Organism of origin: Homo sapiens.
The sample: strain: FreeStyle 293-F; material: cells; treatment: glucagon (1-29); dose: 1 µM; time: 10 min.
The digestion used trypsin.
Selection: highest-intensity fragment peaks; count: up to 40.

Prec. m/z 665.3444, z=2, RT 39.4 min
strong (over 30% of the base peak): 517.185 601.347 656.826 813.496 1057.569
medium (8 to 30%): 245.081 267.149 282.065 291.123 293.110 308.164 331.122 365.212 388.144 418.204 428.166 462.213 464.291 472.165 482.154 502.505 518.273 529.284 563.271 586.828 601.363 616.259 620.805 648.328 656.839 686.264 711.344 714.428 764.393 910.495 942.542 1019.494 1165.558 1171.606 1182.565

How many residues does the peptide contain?
11 residues in total.

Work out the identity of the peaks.
mz,ion
1057.569,y9
601.347,y5
813.496,y7
517.185,b4
656.826,parent-NH3(2+)
464.291,y4
942.542,y8
388.144,b3
714.428,y6
616.259,b5
1171.606,y10
1019.494,b9-NH3
529.284,y9(2+)
462.213,b8(2+)
1165.558,b10-H2O
711.344,b6-H2O

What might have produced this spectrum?
(cam)-TNDEVIHGIFK
Estimated probability: 0.85
Alternatives: other (0.15)

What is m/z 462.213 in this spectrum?
m/z 462.213 represents b8(2+), namely the first 8 residues (TNDEVIHG), charge 2+.